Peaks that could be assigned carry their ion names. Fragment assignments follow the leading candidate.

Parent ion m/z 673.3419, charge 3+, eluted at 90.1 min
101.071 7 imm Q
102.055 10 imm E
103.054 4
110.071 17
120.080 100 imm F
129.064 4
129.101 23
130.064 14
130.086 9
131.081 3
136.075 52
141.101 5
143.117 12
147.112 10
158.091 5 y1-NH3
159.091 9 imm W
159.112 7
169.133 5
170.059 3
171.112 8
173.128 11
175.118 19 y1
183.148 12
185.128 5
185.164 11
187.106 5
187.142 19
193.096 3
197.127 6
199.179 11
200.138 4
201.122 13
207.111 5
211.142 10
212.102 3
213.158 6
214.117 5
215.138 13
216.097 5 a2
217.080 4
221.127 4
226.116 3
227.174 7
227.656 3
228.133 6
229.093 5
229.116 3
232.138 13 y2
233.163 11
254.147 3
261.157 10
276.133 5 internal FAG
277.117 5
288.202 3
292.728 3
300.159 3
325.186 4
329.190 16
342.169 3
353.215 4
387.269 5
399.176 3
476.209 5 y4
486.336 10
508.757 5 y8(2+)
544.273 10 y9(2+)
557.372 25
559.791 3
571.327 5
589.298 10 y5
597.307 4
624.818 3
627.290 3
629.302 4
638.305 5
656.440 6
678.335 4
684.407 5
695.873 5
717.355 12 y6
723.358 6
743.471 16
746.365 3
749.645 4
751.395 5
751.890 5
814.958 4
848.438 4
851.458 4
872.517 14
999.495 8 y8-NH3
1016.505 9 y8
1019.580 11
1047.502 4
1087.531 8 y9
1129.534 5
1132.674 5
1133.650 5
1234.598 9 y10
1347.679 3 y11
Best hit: DQQWLIFAGK[+114.0429]QLEDGR (0.99)
Formula: C89H136N26O28 | Calculated monoisotopic mass: 2017.0017 Da | Bond coverage: 9 of 15 | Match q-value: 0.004 | Source protein: Ubiquitin (UBQ11, O49977) | Location: 115-130 | Protein's organism: Arabidopsis thaliana | Observed mass: 2017.004 Da

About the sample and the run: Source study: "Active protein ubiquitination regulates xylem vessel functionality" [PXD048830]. Organism(s): Arabidopsis thaliana. Sample details: material: seedling; treatment: dexamethasone (DEX); dose: 10 uM; time: 6 h; medium: Murashige and Skoog medium; extract: ubiquitin remnant (K-ε-GG) peptide immunoprecipitation. The peptides come from proteins digested with trypsin. Fragment spectra were generated by HCD and measured on Q Exactive Plus.